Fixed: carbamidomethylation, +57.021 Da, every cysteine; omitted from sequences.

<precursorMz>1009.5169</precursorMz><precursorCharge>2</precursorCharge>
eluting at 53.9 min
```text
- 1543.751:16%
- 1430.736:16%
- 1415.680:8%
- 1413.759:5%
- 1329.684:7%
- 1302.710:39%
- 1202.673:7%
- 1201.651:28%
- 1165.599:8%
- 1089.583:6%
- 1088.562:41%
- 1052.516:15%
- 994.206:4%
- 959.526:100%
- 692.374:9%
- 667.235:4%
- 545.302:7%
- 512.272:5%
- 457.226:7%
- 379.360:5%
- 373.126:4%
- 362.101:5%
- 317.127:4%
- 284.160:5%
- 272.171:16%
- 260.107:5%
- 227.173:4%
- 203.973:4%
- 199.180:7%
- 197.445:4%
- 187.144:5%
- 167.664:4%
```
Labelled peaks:
* 272.171 = y2
* 545.302 = y5
* 692.374 = y6
* 959.526 = y9
* 1088.562 = y10
* 1201.651 = y11
* 1302.710 = y12
* 1430.736 = y13
* 227.173 = b2
* 457.226 = b4
* 1413.759 = y13-17
* 1543.751 = b14-17
* 199.180 = a2
* 260.107 = internal MQ
* 284.160 = internal SVP
* 362.101 = internal DDM
Proposed peptide: LLDDMQTLEPAVFSSVPR (prob. 0.99)
Modifications: none
Chemical formula: C89H144N22O29S
Monoisotopic mass: 2017.0190 Da
Error: +0.1 ppm
Share of listed intensity explained: 77%
Cleavages seen: 10 of 17
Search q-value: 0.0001
Source protein: Putative long-chain fatty acid CoA ligase (TGGT1_243800, S7VU20)
Location: 396-413
Organism: Toxoplasma gondii
Observed mass: 2017.019 Da
Residues the ladder does not order: P10-V12, S14-V16, P17-R18

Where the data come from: In terms of species, the sample is from Toxoplasma gondii GT1. Protein digestion was performed with trypsin. The data come from Q Exactive Plus.